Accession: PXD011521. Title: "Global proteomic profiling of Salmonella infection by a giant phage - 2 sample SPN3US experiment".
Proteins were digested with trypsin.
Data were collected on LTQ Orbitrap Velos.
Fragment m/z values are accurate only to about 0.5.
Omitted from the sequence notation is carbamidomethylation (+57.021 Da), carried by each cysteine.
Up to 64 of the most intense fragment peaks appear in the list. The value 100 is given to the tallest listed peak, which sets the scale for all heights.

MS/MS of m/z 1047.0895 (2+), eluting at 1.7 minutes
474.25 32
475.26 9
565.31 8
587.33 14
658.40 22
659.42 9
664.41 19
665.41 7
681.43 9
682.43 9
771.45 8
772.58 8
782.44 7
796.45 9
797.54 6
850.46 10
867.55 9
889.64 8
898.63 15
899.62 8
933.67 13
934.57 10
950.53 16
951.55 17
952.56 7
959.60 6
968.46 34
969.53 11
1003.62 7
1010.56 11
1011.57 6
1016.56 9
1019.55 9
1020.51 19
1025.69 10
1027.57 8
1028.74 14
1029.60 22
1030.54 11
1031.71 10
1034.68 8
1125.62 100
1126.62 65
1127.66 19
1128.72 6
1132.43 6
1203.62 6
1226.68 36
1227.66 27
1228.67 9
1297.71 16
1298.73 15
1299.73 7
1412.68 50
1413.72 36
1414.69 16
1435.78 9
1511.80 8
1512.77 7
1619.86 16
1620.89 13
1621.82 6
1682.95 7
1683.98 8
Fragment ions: 1125.62 is y_9 | 1126.62 is y_9 isotope | 1412.68 is y_12 | 1226.68 is y_10 | 1413.72 is y_12 isotope | 968.46 is b_10 | 474.25 is y_3 | 1227.66 is y_10 isotope | 658.40 is y_5 | 664.41 is b_7-NH3 | 951.55 is b_10-NH3 | 1619.86 is b_16 | 950.53 is b_10-H2O | 1297.71 is y_11 | 898.63 is y_16²⁺ | 1298.73 is y_11 isotope | 1028.74 is y_8 | 587.33 is y_4 | 1620.89 is b_16 isotope | 969.53 is b_10 isotope | 1010.56 is y_8-H2O | 850.46 is b_9-NH3 | 681.43 is b_7 | 796.45 is b_8 | 1435.78 is b_14 | 867.55 is b_9 | 659.42 is y_5 isotope | 475.26 is y_3 isotope | 1511.80 is y_13 | 889.64 is y_16-H2O²⁺ | 771.45 is y_6 | 1683.98 is y_15 isotope | 565.31 is b_6-NH3 | 1512.77 is y_13 isotope | 952.56 is b_10-NH3 isotope | 1682.95 is y_15 | 665.41 is b_7-NH3 isotope | 797.54 is b_8 isotope
Hits:
* ILALGNVDATPEQIAIWLR: 99%
Modified residues: none
Molecular formula: C96H157N25O27
Mass error: -1.7 ppm
Intensity explained: 74%
Bonds covered: 12 of 18
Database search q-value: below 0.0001
Order taken from the database: I1-A3, G5-N6, E12-Q13, W17-R19